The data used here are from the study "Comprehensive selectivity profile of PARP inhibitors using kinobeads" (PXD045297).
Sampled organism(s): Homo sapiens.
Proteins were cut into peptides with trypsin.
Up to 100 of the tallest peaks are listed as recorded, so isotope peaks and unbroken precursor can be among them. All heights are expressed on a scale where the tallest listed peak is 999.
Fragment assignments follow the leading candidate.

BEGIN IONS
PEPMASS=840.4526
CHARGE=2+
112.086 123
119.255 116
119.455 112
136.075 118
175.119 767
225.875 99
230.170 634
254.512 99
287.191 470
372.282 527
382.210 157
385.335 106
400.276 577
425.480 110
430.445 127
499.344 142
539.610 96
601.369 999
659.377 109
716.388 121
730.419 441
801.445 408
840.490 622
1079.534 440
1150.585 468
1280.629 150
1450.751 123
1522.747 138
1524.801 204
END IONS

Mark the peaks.
175.12 is y1, 601.37 is y5, 716.39 is y6, 1280.63 is y11, 287.19 is b1, 400.28 is b2, 499.34 is b3, 659.38 is b4, 730.42 is b5, 801.45 is b6, 1079.53 is b8, 1150.59 is b9, 372.28 is a2, 112.09 is imm(R-NH3), 136.08 is imm(Y), 230.17 is cleaved tag

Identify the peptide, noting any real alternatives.
(tmt)-GIVC(cam)AAYDAILER (firm)